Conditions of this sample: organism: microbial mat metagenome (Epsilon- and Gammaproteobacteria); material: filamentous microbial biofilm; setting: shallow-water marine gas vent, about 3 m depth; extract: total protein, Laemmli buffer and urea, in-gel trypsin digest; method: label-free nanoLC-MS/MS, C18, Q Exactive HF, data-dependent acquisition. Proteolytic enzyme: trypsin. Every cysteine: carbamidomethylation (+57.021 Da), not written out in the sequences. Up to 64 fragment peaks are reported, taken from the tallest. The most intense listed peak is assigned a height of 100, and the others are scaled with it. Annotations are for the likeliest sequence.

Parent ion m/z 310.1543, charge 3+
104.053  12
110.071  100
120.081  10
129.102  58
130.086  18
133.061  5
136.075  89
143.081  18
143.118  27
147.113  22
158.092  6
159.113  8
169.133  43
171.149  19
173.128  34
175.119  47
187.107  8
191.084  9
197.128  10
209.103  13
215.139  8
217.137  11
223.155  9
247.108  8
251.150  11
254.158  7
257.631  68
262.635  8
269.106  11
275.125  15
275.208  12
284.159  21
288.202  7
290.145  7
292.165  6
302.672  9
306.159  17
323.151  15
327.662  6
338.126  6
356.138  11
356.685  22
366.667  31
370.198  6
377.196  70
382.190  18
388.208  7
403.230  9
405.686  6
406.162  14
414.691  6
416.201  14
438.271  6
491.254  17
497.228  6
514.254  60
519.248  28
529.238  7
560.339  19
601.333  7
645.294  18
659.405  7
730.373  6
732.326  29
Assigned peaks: 175.119 = y1, 306.159 = y2, 377.196 = y3, 514.254 = y4, 257.631 = y4^2+, 645.294 = y5, 323.151 = y5^2+, 732.326 = y6, 366.667 = y6^2+, 416.201 = y7^2+, 197.128 = b2, 284.159 = b3, 158.092 = y1-NH3, 497.228 = y4-NH3, 169.133 = a2, 159.113 = internal-VS-CO, 187.107 = internal-VS, 209.103 = internal-HA, 269.106 = internal-MH, 338.126 = internal-SMH-H2O, 356.138 = internal-SMH, 104.053 = imm. M, 110.071 = imm. H
Shortlist:
#1 PVSMHAMR, 99%
Mods: none | Molecular formula: C38H65N13O10S2 | Calculated monoisotopic mass: 927.4419 Da | Precursor mass error: -0.9 ppm | Explained intensity: 50% | Backbone bonds with an ion: 7 of 7 | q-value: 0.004 | Neutral mass: 927.441 Da